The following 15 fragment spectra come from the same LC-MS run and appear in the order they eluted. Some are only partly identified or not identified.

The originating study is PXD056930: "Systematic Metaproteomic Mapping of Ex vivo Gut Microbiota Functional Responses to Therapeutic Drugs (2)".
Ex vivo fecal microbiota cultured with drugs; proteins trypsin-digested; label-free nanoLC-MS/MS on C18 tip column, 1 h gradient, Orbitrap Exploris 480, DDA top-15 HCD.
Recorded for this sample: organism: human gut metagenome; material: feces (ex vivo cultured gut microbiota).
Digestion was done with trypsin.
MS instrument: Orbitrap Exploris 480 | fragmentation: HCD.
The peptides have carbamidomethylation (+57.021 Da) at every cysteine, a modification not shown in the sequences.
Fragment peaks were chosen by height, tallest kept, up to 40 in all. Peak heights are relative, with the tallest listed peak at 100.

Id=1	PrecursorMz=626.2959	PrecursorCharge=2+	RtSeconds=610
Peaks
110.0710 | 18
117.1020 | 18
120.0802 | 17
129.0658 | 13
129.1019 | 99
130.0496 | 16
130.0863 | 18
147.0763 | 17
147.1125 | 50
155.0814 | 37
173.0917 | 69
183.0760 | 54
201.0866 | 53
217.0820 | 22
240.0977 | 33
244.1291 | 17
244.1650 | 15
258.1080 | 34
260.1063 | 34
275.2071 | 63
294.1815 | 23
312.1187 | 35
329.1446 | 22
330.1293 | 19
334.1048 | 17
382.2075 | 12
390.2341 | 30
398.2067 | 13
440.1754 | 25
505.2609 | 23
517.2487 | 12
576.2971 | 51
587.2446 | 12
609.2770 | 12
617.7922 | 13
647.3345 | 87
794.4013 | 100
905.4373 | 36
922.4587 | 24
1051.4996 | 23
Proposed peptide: EAEQFAADDKK, probability 99%
Modified residues: none
Mass error: -0.5 ppm
Bonds covered: 9 of 10
Fragment assignments:
imm(F): 120.0802
y1-18: 129.1019
y1-17: 130.0863
y1: 147.1125
a2: 173.0917
b2-18: 183.0760
b2: 201.0866
internal-EQ-18: 240.0977
internal-DK: 244.1291
internal-EQ: 258.1080
y2: 275.2071
b3-18: 312.1187
internal-AEQ: 329.1446
b3: 330.1293
y3: 390.2341
b4-18: 440.1754
y4: 505.2609
y9-18^2+: 517.2487
y5: 576.2971
b5-18: 587.2446
y6: 647.3345
y7: 794.4013
y8-17: 905.4373
y8: 922.4587
y9: 1051.4996

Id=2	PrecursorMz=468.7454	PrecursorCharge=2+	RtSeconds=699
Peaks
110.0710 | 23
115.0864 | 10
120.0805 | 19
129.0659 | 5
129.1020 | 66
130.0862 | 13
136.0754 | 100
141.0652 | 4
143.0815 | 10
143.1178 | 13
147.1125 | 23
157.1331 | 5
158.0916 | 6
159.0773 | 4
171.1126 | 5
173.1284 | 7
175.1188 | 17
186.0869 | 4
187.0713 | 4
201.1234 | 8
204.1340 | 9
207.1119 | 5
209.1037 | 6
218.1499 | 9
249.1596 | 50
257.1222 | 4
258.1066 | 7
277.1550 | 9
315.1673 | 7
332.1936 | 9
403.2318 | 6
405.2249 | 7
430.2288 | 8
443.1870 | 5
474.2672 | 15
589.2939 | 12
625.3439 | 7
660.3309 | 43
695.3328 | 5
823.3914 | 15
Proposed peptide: LYADAANAK, probability 99%
Modified residues: none
Mass error: +5.3 ppm
Bonds covered: 8 of 8
Fragment assignments:
internal-AA-28: 115.0864
y1-18: 129.1020
y1-17: 130.0862
imm(Y): 136.0754
internal-AA: 143.0815
y1: 147.1125
internal-AN-28: 158.0916
internal-AD-28: 159.0773
internal-AN: 186.0869
internal-AD: 187.0713
y2-17: 201.1234
y2: 218.1499
a2: 249.1596
internal-AAN: 257.1222
internal-ADA: 258.1066
b2: 277.1550
y3-17: 315.1673
y3: 332.1936
y4: 403.2318
y5: 474.2672
y6: 589.2939
y7: 660.3309
y8: 823.3914

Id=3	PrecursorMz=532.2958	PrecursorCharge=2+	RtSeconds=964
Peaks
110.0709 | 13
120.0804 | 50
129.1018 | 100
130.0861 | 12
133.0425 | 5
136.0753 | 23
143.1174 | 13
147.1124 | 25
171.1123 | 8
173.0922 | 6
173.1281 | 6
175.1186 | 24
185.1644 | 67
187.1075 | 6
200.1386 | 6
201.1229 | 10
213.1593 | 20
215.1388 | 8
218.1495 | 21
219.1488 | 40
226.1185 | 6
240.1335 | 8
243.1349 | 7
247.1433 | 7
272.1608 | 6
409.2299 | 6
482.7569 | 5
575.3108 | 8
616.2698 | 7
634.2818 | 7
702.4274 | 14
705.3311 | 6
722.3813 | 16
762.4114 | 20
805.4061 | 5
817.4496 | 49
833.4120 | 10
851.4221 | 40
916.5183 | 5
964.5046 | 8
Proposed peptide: VIEFNKDAK, probability 99%
Modified residues: none
Mass error: +5.7 ppm
Bonds covered: 6 of 8
Fragment assignments:
imm(F): 120.0804
y1-18: 129.1018
y1-17: 130.0861
y1: 147.1124
a2: 185.1644
y2-18: 200.1386
y2-17: 201.1229
b2: 213.1593
internal-IE-28: 215.1388
y2: 218.1495
internal-IE: 243.1349
y8^2+: 482.7569
y5: 575.3108
y6: 722.3813
y7-18: 833.4120
y7: 851.4221
y8: 964.5046

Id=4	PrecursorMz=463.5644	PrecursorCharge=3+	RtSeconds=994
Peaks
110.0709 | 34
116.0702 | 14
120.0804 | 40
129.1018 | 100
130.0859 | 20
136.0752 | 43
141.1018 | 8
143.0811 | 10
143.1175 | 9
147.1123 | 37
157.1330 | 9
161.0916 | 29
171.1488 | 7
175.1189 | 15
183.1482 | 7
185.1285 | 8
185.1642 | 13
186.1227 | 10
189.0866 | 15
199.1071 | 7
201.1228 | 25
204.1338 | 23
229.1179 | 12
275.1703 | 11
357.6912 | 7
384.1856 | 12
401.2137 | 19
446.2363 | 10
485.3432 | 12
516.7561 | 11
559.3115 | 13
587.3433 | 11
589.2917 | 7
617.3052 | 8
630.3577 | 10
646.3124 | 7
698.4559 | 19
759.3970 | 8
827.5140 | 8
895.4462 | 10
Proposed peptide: TSPAHGTAYDIAGK, probability 90%
Modified residues: none
Mass error: -1.3 ppm
Bonds covered: 6 of 13
Fragment assignments:
imm(H): 110.0709
y1-18: 129.1018
y1-17: 130.0859
imm(Y): 136.0752
y1: 147.1123
a2: 161.0916
y2-18: 186.1227
b2: 189.0866
y2: 204.1338
y3: 275.1703
y10^2+: 516.7561
y9: 895.4462

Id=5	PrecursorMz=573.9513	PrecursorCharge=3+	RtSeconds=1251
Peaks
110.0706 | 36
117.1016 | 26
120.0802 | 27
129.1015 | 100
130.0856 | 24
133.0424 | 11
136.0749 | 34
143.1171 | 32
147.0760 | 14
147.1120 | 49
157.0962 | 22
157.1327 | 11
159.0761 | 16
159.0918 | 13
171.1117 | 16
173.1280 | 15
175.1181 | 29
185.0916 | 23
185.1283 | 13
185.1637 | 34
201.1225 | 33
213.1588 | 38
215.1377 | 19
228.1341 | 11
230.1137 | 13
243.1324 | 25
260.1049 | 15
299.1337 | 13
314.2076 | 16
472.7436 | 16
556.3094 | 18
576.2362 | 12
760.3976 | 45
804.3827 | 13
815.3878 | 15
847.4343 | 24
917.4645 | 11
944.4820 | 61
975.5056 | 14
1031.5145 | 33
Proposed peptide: VCSGTALSPSPDCLKK, probability 90%
Modified residues: only the fixed ones
Mass error: -0.6 ppm
Bonds covered: 7 of 15
Fragment assignments:
y1-18: 129.1015
y1-17: 130.0856
imm(C(cam)): 133.0424
y1: 147.1120
internal-GTA: 230.1137
b2: 260.1049
y8^2+: 472.7436
b6: 576.2362
y6: 760.3976
y7: 847.4343
y8: 944.4820
y9: 1031.5145

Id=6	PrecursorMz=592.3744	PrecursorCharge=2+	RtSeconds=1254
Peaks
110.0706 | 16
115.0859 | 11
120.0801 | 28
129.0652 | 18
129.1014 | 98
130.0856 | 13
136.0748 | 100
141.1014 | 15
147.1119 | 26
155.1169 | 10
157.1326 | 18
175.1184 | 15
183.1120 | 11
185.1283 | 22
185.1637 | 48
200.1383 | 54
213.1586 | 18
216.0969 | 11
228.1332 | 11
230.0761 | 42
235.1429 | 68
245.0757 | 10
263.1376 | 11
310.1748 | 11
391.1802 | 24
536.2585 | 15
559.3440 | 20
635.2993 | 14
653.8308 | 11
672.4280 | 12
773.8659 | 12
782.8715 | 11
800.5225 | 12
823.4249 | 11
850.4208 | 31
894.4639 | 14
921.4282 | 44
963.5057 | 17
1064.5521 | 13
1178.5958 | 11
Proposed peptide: LAAQKLPITTK, probability 90%
Modified residues: none
Mass error: +0.5 ppm
Bonds covered: 5 of 10
Fragment assignments:
y1-18: 129.1014
y1-17: 130.0856
y1: 147.1119
a2: 157.1326
b2: 185.1283
y5: 559.3440
y6: 672.4280
y7: 800.5225

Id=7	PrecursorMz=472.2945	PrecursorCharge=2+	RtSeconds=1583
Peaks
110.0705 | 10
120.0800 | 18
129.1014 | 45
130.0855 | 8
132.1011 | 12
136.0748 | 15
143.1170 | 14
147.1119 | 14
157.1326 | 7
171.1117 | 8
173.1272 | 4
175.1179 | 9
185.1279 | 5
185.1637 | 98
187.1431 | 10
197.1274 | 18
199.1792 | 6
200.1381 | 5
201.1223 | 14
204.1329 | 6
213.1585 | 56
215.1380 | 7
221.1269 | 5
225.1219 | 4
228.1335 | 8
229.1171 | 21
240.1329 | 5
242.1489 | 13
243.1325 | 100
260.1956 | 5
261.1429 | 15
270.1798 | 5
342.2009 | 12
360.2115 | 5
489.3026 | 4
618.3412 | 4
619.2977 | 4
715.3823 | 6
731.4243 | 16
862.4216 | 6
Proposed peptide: VILETGALK, probability 85%
Modified residues: none
Mass error: -0.6 ppm
Bonds covered: 5 of 8
Fragment assignments:
y1-18: 129.1014
y1-17: 130.0855
y1: 147.1119
a2: 185.1637
b2: 213.1585
internal-GAL: 242.1489
y2: 260.1956
y5: 489.3026
y6: 618.3412
y7: 731.4243

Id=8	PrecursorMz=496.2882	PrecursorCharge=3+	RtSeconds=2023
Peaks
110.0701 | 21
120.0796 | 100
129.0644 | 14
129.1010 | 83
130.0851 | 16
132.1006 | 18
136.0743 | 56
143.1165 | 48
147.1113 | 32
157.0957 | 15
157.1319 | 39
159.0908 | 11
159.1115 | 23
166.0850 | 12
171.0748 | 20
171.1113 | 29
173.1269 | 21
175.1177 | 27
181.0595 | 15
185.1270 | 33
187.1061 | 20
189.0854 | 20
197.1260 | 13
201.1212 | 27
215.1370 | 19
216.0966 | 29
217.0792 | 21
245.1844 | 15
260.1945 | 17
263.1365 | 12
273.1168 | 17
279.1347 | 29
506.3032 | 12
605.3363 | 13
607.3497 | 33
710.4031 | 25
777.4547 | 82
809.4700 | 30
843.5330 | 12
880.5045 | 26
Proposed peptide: TDSVQILNKVELK, probability 90%
Modified residues: none
Mass error: +1.7 ppm
Bonds covered: 4 of 12
Fragment assignments:
y1-18: 129.1010
y1-17: 130.0851
y1: 147.1113
a2: 189.0854
b2: 217.0792
y2: 260.1945
b11-18^2+: 605.3363
y7: 843.5330

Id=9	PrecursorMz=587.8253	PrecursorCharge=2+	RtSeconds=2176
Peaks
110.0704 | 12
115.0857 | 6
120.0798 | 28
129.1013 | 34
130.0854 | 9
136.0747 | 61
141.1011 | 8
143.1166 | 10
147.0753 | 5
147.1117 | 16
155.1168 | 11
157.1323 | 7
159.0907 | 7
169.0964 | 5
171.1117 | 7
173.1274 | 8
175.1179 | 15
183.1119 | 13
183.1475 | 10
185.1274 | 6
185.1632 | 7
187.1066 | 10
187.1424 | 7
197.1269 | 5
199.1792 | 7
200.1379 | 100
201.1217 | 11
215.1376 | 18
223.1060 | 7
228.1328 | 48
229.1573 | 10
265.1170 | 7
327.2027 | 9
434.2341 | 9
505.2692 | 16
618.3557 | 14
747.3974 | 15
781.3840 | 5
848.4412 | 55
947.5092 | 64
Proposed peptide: NIVTEIAGTTR, probability 99%
Modified residues: none
Mass error: +0.6 ppm
Bonds covered: 7 of 10
Fragment assignments:
internal-IA-28: 157.1323
internal-VT-28: 173.1274
y1: 175.1179
internal-VT-18: 183.1119
internal-IA: 185.1274
a2: 200.1379
internal-VT: 201.1217
b2: 228.1328
b3: 327.2027
y4: 434.2341
y5: 505.2692
y6: 618.3557
y7: 747.3974
y8: 848.4412
y9: 947.5092

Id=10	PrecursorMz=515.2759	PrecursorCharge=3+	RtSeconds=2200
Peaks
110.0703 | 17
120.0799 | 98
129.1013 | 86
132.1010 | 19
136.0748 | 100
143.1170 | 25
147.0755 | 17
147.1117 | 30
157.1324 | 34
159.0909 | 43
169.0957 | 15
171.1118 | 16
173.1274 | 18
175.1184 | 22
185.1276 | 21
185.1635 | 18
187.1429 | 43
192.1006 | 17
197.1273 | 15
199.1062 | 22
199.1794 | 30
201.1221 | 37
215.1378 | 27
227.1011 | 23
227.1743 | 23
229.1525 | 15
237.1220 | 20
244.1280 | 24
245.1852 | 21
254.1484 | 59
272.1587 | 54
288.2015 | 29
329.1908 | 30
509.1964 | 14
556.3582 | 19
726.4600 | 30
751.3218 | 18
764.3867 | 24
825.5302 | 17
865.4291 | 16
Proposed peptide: NKNPLIILESCDK, probability 90%
Modified residues: only the fixed ones
Mass error: -1.1 ppm
Bonds covered: 3 of 12
Fragment assignments:
y1-18: 129.1013
y1: 147.1117
y2-18: 244.1280
a3: 329.1908
y4: 509.1964
y6: 751.3218

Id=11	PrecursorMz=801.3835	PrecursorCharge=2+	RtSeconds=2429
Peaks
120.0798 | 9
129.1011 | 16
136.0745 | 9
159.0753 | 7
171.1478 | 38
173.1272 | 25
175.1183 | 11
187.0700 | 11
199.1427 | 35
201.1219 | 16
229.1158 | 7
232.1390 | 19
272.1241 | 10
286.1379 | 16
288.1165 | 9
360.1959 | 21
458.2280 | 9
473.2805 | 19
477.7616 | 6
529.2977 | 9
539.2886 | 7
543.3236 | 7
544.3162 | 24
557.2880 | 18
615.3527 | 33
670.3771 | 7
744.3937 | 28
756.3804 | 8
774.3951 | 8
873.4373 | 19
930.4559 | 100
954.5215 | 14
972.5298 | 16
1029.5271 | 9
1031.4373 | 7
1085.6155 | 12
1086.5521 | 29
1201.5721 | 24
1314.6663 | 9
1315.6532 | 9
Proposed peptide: TVGDVVNFVDSHAQN, probability 55%
Fragment assignments:
imm(F): 120.0798
a2: 173.1272
b2: 201.1219
y9: 1031.4373
Apparently also in the isolation window: VVINKDTTTIIDGVGEEAAIQGR/3 at m/z 800.43, with y1 175.1183, b2 199.1427, y2 232.1390, y3 360.1959, y4 473.2805, y5 544.3162, y6 615.3527, y8 873.4373, b9 972.5298, y10 1029.5271, b10 1085.6155, y11 1086.5521, y13 1314.6663

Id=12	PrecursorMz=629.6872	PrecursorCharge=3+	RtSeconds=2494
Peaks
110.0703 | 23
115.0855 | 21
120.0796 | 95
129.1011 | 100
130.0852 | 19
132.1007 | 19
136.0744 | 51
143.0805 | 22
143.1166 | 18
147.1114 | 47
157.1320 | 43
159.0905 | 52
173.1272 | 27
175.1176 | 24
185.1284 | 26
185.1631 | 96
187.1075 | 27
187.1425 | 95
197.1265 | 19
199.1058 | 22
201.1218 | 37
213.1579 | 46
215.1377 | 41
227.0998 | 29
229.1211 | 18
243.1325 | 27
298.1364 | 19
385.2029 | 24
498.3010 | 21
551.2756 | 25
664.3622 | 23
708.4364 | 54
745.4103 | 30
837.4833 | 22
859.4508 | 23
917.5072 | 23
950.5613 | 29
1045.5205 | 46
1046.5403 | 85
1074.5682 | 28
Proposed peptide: AAMPEAGPVILEPIHTLK, probability 90%
Modified residues: none
Mass error: +3.3 ppm
Bonds covered: 6 of 17
Fragment assignments:
imm(H): 110.0703
a2: 115.0855
y1-18: 129.1011
y1-17: 130.0852
b2: 143.0805
y1: 147.1114
y4: 498.3010
y6: 708.4364
y7: 837.4833
y8: 950.5613

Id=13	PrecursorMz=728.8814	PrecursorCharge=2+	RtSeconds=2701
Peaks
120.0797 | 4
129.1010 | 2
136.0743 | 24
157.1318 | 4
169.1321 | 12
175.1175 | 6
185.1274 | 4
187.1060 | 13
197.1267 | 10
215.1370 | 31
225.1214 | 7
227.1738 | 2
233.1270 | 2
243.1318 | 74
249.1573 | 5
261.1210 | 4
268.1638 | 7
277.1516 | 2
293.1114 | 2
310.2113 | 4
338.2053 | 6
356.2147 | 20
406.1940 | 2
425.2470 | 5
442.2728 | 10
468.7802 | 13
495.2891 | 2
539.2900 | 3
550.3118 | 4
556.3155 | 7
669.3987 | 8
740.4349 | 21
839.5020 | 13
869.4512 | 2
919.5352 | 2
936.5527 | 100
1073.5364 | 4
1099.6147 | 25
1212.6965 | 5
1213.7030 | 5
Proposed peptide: AIAQGFSFYSPIR, probability 90%
Modified residues: none
Mass error: -1.9 ppm
Bonds covered: 4 of 12
Fragment assignments:
imm(F): 120.0797
imm(Y): 136.0743
a2: 157.1318
y1: 175.1175
b2: 185.1274
y7: 869.4512
y9: 1073.5364

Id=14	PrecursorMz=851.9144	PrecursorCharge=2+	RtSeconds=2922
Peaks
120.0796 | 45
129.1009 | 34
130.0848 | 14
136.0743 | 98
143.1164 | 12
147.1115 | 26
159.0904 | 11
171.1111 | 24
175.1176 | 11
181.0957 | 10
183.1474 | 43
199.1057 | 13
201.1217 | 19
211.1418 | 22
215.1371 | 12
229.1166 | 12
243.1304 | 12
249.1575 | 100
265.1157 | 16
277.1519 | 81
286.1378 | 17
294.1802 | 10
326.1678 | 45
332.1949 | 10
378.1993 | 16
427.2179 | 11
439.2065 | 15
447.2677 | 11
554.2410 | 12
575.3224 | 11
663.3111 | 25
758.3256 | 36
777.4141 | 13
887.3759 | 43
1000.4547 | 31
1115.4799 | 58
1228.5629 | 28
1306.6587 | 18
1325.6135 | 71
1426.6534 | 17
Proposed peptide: LYTPLDIEGFDYEK, probability 99%
Modified residues: none
Mass error: +0.3 ppm
Bonds covered: 9 of 13
Fragment assignments:
imm(F): 120.0796
y1-18: 129.1009
y1-17: 130.0848
imm(Y): 136.0743
y1: 147.1115
internal-TP-28: 171.1111
internal-TP-18: 181.0957
internal-PL-28: 183.1474
internal-TP: 199.1057
internal-LD-28: 201.1217
internal-PL: 211.1418
internal-IE-28: 215.1371
internal-LD: 229.1166
internal-IE: 243.1304
a2: 249.1575
internal-YT: 265.1157
b2: 277.1519
internal-PLD: 326.1678
b3: 378.1993
internal-TPLD: 427.2179
y4: 554.2410
y11^2+: 663.3111
y6: 758.3256
y7: 887.3759
y8: 1000.4547
y9: 1115.4799
y10: 1228.5629
y11: 1325.6135
y12: 1426.6534

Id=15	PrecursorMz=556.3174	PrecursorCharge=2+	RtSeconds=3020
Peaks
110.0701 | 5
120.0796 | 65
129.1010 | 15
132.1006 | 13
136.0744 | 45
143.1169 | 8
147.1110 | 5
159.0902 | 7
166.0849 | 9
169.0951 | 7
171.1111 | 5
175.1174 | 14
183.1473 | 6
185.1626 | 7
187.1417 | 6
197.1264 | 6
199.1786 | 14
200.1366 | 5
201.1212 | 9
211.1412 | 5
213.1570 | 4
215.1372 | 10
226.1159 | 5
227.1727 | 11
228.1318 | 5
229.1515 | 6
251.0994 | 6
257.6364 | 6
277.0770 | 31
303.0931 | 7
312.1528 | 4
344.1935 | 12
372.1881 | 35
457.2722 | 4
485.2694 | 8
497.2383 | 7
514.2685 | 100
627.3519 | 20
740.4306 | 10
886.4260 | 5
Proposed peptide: (pyro)-QFILLPGNAR, probability 90%
Modified residues: cyclisation to pyroglutamate on the N-terminus
Mass error: +1.5 ppm
Bonds covered: 4 of 9
Fragment assignments:
imm(F): 120.0796
y1: 175.1174
internal-LP-28: 183.1473
internal-IL-28: 199.1786
internal-LP: 211.1412
internal-IL: 227.1727
y5^2+: 257.6364
a3: 344.1935
b3: 372.1881
b4: 485.2694
y5-17: 497.2383
y5: 514.2685
y6: 627.3519
y7: 740.4306